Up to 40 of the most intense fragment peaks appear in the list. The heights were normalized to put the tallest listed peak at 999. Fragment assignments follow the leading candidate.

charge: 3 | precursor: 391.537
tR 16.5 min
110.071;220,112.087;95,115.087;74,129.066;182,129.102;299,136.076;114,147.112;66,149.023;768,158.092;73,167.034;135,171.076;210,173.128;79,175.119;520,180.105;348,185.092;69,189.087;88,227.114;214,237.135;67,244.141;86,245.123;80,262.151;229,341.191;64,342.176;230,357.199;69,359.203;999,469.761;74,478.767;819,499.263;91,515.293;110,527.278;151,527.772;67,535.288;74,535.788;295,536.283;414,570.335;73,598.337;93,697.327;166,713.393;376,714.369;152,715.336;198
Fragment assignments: 175.119 [y1 +R], 262.151 [y2 +S], 359.203 [y3 +P], 180.105 [y3++], 515.293 [y5 +GV], 713.393 [y7 +PT], 357.199 [y7++], 478.767 [y9++ +SR], 536.283 [y10++ +N(+0.98)], 715.336 [b7], 158.092 [y1-NH3], 244.141 [y2-H2O], 245.123 [y2-NH3], 341.191 [y3-H2O], 342.176 [y3-NH3], 469.761 [y9-H2O++], 527.278 [y10-H2O++], 527.772 [y10-NH3++], 697.327 [b7-H2O], 189.087 [a2], 185.092 [internal PS], 112.087 [immonium R-NH3]
Sequence: TN(+0.98)SRPTGVPSR
Estimated probability: 0.98
PTMs: deamidation on N2
Theoretical neutral mass: 1171.5945 Da
Cleavages seen: 8 of 10
Precursor neutral mass: 1171.589 Da

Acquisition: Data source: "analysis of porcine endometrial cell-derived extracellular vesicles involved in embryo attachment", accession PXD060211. The sample analysed here came from Sus scrofa domesticus. Experimental condition: strain: primary endometrial cells; material: extracellular vesicles from cell culture medium; medium: DMEM without fetal bovine serum. Proteins were digested with trypsin. Acquired on Q Exactive.